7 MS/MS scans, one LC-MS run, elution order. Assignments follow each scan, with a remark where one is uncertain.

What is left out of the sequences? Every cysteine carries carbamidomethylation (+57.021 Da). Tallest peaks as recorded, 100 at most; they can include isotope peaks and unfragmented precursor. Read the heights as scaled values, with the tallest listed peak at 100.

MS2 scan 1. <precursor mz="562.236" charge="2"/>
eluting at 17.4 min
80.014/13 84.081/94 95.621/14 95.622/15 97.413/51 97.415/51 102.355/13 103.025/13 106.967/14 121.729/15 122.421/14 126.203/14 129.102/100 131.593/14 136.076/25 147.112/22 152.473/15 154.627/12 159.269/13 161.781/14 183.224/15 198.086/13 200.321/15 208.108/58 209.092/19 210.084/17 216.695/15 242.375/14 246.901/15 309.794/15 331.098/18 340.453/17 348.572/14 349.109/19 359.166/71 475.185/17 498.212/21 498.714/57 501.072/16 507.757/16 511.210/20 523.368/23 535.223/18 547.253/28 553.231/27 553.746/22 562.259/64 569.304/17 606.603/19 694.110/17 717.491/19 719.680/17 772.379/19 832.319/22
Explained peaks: no assignments
Peptide call: unassigned
Measured neutral mass: 1122.457 Da

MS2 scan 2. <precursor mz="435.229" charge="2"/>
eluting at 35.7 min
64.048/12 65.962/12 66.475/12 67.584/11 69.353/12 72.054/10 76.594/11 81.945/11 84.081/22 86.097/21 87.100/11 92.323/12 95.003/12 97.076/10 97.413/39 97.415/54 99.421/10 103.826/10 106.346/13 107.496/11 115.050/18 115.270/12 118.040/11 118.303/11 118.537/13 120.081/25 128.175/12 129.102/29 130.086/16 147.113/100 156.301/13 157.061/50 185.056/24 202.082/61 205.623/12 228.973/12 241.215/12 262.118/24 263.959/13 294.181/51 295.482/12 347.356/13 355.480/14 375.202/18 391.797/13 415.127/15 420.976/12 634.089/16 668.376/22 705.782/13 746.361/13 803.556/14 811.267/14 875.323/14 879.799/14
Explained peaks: no assignments
Peptide call: no reliable match
Measured neutral mass: 868.443 Da

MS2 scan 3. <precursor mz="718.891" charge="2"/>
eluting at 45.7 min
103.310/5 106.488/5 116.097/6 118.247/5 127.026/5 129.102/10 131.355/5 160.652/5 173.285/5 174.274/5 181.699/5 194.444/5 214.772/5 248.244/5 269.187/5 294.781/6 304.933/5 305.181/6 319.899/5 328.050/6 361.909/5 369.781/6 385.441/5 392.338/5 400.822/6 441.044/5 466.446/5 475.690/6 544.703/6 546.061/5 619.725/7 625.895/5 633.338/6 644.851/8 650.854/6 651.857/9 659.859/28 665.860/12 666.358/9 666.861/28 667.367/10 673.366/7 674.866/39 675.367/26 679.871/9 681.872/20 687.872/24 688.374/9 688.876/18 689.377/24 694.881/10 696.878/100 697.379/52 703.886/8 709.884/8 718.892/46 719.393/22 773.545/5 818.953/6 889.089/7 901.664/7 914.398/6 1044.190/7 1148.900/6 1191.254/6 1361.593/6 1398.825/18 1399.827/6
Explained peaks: no assignments
Peptide call: no confident match
Measured neutral mass: 1435.767 Da

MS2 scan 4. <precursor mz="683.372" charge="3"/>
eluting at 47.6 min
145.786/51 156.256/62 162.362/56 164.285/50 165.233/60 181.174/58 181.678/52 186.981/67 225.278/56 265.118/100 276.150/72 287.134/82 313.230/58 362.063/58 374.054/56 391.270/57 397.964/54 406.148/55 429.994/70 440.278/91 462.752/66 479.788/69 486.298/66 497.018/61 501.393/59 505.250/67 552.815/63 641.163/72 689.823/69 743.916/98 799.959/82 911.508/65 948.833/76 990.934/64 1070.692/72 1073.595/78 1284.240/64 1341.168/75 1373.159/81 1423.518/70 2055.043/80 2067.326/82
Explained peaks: 265.118 = b2+, 479.788 = y9++, 799.959 = y15++, 1073.595 = y10+
Peptide call: YTNALGLELDLTDKGLGVR
How sure: 60%
Lower-ranked matches: anything else [40%]
Measured neutral mass: 2047.094 Da

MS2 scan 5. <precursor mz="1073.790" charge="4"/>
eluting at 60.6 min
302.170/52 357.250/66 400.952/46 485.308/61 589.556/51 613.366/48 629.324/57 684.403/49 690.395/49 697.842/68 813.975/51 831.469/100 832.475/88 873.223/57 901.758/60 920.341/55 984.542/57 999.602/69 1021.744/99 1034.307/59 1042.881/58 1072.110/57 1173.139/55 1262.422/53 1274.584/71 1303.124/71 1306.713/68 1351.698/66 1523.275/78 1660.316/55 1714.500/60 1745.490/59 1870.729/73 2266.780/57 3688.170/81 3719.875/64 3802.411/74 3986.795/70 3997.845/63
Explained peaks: no assignments
Peptide call: unknown
Measured neutral mass: 4291.131 Da

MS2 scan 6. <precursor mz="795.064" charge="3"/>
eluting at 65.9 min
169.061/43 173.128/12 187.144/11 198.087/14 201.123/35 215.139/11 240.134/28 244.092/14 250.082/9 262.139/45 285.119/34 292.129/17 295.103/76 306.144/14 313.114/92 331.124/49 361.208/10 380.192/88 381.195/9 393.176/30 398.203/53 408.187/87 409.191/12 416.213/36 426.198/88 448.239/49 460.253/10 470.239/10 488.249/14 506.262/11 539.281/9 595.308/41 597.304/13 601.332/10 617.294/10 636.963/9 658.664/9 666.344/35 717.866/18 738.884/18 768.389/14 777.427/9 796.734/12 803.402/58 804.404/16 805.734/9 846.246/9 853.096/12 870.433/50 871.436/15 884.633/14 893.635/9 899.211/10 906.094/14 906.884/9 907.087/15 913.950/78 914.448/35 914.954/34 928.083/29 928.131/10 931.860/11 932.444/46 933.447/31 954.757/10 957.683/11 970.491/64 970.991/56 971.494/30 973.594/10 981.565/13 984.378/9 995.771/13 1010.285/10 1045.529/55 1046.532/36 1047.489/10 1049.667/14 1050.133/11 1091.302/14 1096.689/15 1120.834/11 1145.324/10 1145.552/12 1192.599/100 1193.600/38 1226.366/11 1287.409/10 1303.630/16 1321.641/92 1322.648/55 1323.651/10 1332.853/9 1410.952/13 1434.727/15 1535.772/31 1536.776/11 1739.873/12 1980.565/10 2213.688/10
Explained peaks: no assignments
Peptide call: unassigned
Measured neutral mass: 2382.170 Da

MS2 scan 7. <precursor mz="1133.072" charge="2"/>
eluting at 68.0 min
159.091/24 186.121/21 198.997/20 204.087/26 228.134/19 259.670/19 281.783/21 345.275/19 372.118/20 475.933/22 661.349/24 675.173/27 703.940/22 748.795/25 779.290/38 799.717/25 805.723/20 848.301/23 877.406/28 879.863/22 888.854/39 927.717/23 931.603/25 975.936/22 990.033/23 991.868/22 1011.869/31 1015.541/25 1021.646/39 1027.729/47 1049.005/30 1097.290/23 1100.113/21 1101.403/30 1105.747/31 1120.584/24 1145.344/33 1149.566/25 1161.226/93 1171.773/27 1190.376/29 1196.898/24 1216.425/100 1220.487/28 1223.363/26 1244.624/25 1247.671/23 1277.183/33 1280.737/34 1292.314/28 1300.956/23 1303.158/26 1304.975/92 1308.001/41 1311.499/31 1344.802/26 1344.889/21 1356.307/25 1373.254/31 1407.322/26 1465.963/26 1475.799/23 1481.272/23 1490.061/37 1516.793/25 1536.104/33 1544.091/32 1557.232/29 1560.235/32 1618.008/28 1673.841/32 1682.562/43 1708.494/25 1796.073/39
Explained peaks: no assignments
Peptide call: unassigned
Measured neutral mass: 2264.129 Da

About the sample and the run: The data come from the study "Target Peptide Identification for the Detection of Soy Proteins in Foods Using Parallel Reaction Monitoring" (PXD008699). The sample under study is from Glycine max. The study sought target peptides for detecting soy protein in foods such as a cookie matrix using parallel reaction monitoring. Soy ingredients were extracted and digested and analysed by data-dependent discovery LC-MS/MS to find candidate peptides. Proteins were digested with trypsin. Which instrument and fragmentation? Q Exactive and HCD.